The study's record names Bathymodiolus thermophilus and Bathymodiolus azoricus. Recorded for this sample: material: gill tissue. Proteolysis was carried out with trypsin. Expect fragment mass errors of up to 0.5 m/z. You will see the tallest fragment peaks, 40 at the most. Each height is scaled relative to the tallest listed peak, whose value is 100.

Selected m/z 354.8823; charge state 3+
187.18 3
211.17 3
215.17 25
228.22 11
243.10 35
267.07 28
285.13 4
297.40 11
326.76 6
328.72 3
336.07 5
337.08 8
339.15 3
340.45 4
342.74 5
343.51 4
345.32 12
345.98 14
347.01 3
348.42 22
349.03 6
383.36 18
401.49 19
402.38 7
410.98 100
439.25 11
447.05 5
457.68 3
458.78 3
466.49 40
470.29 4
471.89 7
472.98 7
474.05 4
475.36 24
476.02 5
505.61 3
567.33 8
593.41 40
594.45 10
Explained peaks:
- 383.36: y3 +HVK
- 593.41: y5 +PL
- 297.40: y5++
- 410.98: y7++ +LN
- 475.36: y8++ +E
- 243.10: b2 +LE
- 470.29: b4 +LN
- 567.33: b5 +P
- 228.22: y2-H2O
- 466.49: y8-H2O++
- 215.17: a2
- 594.45: y5 13C
Best match: LELNPLHVK
Chance of being right: 98%
Competing matches: nothing close
Chemical formula: C49H83N13O13
Precursor error: +1.6 ppm